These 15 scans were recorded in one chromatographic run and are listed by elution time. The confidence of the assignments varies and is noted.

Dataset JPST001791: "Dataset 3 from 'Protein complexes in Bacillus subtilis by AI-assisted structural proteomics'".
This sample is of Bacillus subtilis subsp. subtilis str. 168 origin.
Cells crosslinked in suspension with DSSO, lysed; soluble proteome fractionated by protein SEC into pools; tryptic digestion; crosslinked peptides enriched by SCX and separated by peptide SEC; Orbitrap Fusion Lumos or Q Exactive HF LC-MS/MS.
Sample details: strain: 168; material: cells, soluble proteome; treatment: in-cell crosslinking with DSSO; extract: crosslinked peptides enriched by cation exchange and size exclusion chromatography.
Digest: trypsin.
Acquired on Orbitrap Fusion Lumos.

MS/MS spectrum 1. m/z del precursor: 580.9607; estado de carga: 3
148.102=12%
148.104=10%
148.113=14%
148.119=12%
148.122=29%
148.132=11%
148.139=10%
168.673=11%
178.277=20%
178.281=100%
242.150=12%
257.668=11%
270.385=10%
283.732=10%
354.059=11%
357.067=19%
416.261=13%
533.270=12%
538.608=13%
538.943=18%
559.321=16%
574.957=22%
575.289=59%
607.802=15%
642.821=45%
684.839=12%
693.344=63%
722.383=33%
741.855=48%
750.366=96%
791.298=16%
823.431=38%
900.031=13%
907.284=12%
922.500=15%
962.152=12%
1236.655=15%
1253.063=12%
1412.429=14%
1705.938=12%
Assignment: unknown

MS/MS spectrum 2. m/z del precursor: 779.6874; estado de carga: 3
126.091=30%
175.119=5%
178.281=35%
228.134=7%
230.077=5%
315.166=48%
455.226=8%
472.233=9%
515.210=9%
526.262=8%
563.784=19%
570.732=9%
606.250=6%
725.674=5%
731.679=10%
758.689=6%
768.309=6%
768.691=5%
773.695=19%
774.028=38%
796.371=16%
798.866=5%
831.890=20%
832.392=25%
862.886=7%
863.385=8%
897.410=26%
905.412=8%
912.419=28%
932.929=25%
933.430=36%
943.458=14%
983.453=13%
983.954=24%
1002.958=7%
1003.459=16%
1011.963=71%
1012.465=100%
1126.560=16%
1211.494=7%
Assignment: unidentified

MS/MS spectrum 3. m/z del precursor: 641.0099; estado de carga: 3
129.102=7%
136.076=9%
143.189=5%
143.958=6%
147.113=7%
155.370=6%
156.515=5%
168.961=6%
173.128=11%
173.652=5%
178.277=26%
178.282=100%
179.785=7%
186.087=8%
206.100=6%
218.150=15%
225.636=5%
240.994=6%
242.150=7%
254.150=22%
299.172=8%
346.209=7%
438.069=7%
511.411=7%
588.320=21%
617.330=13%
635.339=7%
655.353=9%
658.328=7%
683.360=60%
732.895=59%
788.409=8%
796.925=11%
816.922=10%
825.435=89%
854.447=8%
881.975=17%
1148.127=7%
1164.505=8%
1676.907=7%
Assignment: no confident match

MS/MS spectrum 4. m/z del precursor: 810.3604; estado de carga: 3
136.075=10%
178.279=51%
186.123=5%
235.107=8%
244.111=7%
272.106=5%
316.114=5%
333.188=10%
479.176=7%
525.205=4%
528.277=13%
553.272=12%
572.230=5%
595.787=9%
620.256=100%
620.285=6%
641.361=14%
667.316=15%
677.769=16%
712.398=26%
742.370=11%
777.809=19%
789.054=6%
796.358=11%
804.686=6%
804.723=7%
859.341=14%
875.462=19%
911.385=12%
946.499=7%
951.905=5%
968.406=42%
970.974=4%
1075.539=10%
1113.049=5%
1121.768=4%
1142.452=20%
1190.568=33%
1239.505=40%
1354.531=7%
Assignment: GKQDVLAYAEDPC[+71.0371]GDENGYSAR
How sure: 90%
From protein: Probable glucarate dehydratase (gudD, P42238)
Identified fragments: 136.08: immonium Y; 186.12: b2; 235.11: internal AY; 244.11: internal PC[+71.0371]-CO; 272.11: internal PC[+71.0371]; 316.11: internal AED; 333.19: y3; 479.18: internal YAED; 528.28: b5; 553.27: y5; 595.79: b11++; 620.26: y11++; 641.36: b6; 667.32: y6; 677.77: y12++; 712.40: b7; 777.81: y14++; 796.36: y7; 804.69: precursor-NH3+++; 859.34: y15++; 875.46: b8; 911.39: y8; 946.50: b9; 968.41: y9; 1075.54: b10; 1142.45: y10; 1190.57: b11; 1239.51: y11; 1354.53: y12

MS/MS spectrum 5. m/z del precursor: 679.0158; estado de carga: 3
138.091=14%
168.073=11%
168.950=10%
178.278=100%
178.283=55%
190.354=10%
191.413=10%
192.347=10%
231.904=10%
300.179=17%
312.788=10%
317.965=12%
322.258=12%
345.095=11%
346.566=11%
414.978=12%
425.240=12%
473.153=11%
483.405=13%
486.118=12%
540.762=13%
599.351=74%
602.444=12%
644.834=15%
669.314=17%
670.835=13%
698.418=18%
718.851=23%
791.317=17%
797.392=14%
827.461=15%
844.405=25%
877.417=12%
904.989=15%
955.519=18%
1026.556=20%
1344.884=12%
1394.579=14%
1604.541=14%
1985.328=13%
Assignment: no confident match

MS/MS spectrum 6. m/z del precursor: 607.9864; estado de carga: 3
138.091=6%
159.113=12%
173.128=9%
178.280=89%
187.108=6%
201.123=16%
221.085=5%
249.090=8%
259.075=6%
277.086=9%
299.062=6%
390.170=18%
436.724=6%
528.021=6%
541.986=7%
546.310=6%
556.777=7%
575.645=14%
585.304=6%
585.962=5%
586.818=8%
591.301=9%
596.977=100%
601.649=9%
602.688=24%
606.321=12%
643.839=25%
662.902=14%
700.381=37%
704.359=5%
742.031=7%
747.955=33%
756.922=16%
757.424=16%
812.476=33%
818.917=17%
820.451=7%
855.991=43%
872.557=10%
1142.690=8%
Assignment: not identified

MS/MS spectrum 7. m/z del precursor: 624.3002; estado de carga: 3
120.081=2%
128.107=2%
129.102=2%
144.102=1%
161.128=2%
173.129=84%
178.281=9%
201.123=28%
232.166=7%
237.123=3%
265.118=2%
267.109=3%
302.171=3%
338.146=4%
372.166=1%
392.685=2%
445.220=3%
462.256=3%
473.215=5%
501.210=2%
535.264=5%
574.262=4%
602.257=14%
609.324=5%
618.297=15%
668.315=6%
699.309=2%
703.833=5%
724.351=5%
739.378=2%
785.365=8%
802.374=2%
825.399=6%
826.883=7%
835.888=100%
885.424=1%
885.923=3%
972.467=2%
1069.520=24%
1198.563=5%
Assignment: TVQDAYNMKSDLETQK
How sure: 60%
Identified fragments: 129.10: y1-H2O; 173.13: a2; 201.12: b2; 618.30: precursor-H2O+++; 826.88: y14-H2O++; 835.89: y14++; 885.42: y15++; 885.92: y15++ isotope

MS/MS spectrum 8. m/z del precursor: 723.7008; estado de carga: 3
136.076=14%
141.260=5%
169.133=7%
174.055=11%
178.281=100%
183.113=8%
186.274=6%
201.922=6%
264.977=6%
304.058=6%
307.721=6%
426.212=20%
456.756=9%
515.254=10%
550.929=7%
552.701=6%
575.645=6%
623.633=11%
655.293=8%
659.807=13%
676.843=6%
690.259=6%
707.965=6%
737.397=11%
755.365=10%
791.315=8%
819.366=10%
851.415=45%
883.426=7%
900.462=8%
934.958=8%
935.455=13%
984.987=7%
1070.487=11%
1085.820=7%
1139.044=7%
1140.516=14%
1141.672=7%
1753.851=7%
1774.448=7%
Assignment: unidentified

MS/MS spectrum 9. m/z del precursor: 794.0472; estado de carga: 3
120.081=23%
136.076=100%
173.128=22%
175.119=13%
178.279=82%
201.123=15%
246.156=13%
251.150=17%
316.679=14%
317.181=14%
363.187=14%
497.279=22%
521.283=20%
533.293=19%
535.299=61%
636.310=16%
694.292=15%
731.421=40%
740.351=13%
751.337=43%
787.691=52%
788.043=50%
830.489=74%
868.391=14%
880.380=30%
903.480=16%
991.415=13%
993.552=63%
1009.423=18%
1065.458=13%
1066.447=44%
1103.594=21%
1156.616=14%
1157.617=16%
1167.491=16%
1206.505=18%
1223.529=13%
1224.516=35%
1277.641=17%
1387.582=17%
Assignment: not identified

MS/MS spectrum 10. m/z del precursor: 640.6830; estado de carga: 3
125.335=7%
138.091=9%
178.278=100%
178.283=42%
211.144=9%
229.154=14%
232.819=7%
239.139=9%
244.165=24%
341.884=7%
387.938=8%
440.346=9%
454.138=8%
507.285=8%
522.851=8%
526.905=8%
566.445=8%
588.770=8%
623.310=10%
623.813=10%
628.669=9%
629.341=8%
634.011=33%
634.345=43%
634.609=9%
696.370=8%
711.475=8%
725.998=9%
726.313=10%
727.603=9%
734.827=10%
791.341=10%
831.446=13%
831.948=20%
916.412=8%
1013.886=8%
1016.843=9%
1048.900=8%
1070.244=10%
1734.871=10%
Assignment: no reliable match

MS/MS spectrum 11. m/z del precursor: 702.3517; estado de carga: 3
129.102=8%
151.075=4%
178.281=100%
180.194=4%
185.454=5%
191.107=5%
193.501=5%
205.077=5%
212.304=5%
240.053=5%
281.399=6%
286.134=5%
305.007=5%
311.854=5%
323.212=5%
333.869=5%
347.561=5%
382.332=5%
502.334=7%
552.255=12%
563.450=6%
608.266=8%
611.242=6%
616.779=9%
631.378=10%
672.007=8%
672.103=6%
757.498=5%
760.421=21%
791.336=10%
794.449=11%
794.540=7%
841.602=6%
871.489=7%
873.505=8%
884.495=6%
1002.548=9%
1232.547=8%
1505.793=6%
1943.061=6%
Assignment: KVLEM(ox)DGANEELEETILR
How sure: 90%
PTMs: oxidation on M5
Explained intensity: 25%
Bond coverage: 5 of 17
From protein: TPR repeat-containing protein YpiA (ypiA, P54389)
Identified fragments: 502.33: y4; 552.26: b10++; 608.27: b11-NH3++; 616.78: b11++; 631.38: y5; 760.42: y6; 873.51: y7; 1002.55: y8; 1232.55: b11

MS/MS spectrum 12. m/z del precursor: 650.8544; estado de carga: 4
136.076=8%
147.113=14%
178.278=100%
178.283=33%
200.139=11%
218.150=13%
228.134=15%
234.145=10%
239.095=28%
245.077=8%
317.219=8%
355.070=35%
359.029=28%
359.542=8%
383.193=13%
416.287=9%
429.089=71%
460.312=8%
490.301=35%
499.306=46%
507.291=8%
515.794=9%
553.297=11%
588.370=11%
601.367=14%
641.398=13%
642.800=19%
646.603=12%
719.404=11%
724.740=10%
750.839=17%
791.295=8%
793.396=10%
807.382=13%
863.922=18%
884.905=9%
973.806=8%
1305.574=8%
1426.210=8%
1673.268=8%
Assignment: no peptide assigned

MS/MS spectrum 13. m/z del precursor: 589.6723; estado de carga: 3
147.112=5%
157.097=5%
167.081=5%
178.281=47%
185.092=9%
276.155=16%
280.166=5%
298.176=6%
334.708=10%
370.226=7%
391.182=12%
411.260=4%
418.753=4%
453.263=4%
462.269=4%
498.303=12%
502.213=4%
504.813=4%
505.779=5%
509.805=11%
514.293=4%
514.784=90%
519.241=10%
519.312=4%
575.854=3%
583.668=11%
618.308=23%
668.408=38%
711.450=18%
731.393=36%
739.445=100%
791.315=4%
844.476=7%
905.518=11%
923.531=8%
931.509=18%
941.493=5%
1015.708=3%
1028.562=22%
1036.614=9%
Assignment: unknown

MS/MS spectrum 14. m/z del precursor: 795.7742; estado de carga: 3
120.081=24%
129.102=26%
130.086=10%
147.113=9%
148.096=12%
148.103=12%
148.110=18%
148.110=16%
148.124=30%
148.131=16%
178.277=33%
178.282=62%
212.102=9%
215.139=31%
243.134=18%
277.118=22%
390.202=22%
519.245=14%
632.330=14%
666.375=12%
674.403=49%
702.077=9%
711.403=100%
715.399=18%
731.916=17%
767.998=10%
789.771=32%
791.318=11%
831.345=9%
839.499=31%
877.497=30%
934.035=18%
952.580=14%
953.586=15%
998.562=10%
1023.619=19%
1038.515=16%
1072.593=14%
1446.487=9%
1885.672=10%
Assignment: ELFELYKDPNLAIKPPQLEK
How sure: 99%
PTMs: none
Explained intensity: 65%
Bond coverage: 11 of 19
From protein: Probable 6-phospho-beta-glucosidase (licH, P46320)
Identified fragments: 120.08: immonium F; 129.10: y1-H2O; 130.09: y1-NH3; 147.11: y1; 212.10: internal PN; 215.14: a2; 243.13: b2; 277.12: internal FE; 390.20: b3; 519.25: b4; 632.33: b5; 674.40: y12++; 711.40: y6; 731.92: y13++; 789.77: precursor-H2O+++; 839.50: y7; 877.50: y15++; 934.04: y16++; 952.58: y8; 953.59: y8 isotope; 998.56: y17++; 1023.62: y9; 1038.52: b8

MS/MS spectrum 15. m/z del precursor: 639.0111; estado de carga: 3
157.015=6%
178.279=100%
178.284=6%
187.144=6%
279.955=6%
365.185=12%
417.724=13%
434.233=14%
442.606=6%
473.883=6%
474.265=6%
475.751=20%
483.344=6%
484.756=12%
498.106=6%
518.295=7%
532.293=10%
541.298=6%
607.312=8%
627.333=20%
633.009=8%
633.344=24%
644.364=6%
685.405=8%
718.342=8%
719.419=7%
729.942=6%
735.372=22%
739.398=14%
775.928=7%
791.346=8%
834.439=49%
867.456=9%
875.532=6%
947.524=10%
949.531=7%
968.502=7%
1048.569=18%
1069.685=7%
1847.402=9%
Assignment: not identified